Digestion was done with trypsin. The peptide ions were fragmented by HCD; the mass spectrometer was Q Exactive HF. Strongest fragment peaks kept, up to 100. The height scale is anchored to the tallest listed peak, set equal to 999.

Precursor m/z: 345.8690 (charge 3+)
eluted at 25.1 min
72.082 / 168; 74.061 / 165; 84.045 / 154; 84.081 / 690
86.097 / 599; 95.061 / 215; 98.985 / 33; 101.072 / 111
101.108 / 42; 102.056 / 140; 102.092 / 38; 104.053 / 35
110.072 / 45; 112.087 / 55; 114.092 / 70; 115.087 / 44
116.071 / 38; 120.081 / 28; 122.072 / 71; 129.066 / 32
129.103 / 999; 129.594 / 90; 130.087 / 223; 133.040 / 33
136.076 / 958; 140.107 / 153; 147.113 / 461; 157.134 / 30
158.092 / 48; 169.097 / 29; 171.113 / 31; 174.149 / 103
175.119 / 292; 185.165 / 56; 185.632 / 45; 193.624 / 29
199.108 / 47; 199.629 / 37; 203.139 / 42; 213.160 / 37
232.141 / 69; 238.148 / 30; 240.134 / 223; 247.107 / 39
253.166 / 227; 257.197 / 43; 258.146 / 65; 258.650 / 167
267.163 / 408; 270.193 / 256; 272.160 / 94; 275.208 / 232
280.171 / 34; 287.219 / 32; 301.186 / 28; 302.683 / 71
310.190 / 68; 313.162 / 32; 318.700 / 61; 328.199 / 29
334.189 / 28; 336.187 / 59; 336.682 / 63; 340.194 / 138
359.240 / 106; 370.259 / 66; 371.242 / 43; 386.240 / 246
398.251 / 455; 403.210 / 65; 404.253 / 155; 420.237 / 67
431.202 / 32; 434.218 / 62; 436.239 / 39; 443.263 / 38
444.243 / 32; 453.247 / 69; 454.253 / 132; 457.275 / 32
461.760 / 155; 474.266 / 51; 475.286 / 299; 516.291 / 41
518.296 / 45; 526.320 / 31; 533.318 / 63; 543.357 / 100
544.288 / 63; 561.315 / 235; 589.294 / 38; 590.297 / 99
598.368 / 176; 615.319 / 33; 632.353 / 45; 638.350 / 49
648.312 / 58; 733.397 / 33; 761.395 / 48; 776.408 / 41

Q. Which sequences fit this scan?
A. LRQYAEKK
ID confidence: 0.99
Also possible: none close

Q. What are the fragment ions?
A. 74.061 (y(1)++); 84.045 (immonium E-H2O); 84.081 (immonium K-NH3); 86.097 (immonium L/I); 101.072 (immonium Q); 101.108 (immonium K); 102.056 (immonium E); 112.087 (immonium R-NH3); 129.103 (y(1)-H2O+); 129.594 (y(2)-NH3++); 130.087 (y(1)-NH3+); 136.076 (immonium Y); 147.113 (y(1)+); 193.624 (y(3)-H2O++); 199.629 (b(3)++); 238.148 (y(4)++); 240.134 (internal EK-H2O); 253.166 (b(2)-NH3+); 257.197 (y(2)-H2O+); 258.146 (internal EK); 270.193 (b(2)+); 275.208 (y(2)+); 340.194 (precursor-NH3+++); 370.259 (a(3)+); 386.240 (y(3)-H2O+); 398.251 (b(3)+); 404.253 (y(3)+); 436.239 (b(7)-H2O++); 453.247 (y(7)-NH3++); 457.275 (y(4)-H2O+); 461.760 (y(7)++); 475.286 (y(4)+); 533.318 (a(4)+); 544.288 (b(4)-NH3+); 561.315 (b(4)+); 632.353 (b(5)+); 638.350 (y(5)+); 733.397 (a(6)+); 761.395 (b(6)+)

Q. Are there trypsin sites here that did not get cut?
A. The number of missed sites is 2: after R2 and K7.